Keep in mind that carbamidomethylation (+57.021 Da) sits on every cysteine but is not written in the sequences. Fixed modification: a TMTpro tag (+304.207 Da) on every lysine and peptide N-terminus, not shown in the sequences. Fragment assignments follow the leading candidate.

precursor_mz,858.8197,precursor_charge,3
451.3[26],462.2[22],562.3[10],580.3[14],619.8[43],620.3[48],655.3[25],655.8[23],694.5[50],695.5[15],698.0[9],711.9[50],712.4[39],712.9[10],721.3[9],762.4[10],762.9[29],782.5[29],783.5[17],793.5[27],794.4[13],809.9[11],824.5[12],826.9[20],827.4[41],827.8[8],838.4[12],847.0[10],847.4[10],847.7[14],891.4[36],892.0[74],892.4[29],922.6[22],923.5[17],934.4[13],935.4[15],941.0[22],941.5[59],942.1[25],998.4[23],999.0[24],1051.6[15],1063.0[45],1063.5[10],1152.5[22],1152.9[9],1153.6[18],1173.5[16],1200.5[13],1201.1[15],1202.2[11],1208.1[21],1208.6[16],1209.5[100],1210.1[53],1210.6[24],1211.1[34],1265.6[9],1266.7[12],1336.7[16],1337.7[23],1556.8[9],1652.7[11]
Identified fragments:
y1 +K 451.3
y2 +E 580.3
y3 +N 694.5
y4 +V 793.5
y5 +E 922.6
y6 +E 1051.6
y7 +T 1152.5
y8 +L 1265.6
y9 +A 1336.7
b6++ 620.3
b7++ +A 655.3
b8++ +L 711.9
b9++ +T 762.9
b10++ +E 827.4
b11++ +E 892.0
b12++ +V 941.5
b13++ +N 998.4
b14++ +E 1063.0
y2-H2O or b5++ 562.3
y3 iso1 695.5
y4 iso1 794.4
Peptide candidates:
#1 AKDISDALTEEVNEK | 99%
Modifications: only the fixed ones
Theoretical neutral mass: 2573.4370 Da
Intensity explained: 42%
Cleavages seen: 9 of 14
Protein match: Antitoxin (KY5_3307, A0A291QA23)
Measured neutral mass: 2573.437 Da
Order not shown by the fragments: A1-D6

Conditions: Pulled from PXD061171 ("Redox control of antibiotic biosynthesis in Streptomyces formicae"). Species of origin: Streptomyces formicae. The digestion used trypsin. The peptide ions were fragmented by CID; the mass spectrometer was Orbitrap Eclipse. The fragment scans are low resolution (about ±0.5 m/z).